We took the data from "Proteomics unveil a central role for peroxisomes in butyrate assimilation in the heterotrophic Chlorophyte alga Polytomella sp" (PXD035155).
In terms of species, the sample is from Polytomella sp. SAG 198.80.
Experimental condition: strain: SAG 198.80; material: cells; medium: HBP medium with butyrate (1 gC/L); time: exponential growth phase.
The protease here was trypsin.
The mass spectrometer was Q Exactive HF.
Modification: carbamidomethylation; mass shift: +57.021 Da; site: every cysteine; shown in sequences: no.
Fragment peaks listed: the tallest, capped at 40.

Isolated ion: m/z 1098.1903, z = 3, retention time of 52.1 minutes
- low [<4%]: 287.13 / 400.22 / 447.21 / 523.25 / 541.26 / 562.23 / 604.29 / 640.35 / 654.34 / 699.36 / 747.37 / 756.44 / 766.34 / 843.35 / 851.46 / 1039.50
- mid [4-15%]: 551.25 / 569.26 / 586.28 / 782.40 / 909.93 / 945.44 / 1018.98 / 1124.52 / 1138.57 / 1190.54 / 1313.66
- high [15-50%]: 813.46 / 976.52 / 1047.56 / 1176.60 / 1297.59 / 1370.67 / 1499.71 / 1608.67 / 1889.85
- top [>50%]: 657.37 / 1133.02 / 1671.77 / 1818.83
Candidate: IGETANITLDPMFAFGDEGHEAYGVPGGASIR
Conf.: confident, 99%
Lower-ranked matches: n/a
Chemical formula: C145H218N38O48S
Bond coverage: 17 of 31
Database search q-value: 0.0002
Stretches of unproven order: I1-N6, T8-L9, P11-M12, G16-D17, P26-R32
Assigned peaks:
int TAN	287.13
int TANI	400.22
int PMFA	447.21
b(6)-NH3	569.26
b(6)	586.28
y(7)-NH3	640.35
y(7)	657.37
b(7)	699.36
y(8)	756.44
b(8)-H2O	782.40
y(9)	813.46
y(18) 2+	909.93
y(19) 2+	945.44
y(10)	976.52
y(20) 2+	1018.98
y(11)	1047.56
y(22) 2+	1133.02
y(12)	1176.60
y(23) 2+	1190.54
y(25) 2+	1297.59
y(13)	1313.66
y(14)	1370.67
y(15)	1499.71
y(17)	1671.77
y(18)	1818.83